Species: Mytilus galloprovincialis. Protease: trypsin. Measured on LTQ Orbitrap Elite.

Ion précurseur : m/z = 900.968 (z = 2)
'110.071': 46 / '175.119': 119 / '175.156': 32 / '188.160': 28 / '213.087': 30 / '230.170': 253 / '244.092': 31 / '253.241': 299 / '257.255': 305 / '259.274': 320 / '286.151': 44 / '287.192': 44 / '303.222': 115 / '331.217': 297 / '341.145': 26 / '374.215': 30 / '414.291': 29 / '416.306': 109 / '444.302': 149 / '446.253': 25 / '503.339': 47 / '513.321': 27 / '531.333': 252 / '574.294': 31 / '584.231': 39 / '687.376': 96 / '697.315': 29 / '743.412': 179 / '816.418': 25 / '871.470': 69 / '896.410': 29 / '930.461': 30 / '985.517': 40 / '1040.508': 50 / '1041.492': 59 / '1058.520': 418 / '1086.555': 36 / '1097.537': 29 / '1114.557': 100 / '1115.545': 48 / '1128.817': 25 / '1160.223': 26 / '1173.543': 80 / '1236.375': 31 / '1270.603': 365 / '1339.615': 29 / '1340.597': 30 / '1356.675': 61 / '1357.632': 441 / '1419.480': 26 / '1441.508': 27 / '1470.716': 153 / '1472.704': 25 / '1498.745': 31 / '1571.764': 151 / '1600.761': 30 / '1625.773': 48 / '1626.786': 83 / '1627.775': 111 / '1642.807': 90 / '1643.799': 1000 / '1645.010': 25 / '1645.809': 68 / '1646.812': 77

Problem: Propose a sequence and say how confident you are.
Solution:
- (tmt)-TISPDQNELEAAQR [99%]

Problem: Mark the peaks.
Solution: 175.119 = y1, 213.087 = int. PD, 230.170 = intact tag, 244.092 = int. DQ, 286.151 = y2-NH3, 303.222 = a1, 331.217 = b1, 341.145 = int. PDQ, 374.215 = y3, 416.306 = a2, 444.302 = b2, 503.339 = a3, 513.321 = b3-H2O, 531.333 = b3, 574.294 = y5, 584.231 = int. PDQNE, 687.376 = y6, 697.315 = int. PDQNEL, 743.412 = b5, 816.418 = y7, 871.470 = b6, 930.461 = y8, 985.517 = b7, 1040.508 = y9-H2O, 1041.492 = y9-NH3, 1058.520 = y9, 1086.555 = a8, 1097.537 = b8-NH3, 1114.557 = b8, 1173.543 = y10, 1270.603 = y11, 1339.615 = y12-H2O, 1340.597 = y12-NH3, 1356.675 = b10, 1357.632 = y12, 1470.716 = y13, 1498.745 = b12

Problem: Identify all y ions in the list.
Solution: y1, y3, y5, y6, y7, y8, y9, y10, y11, y12 and y13.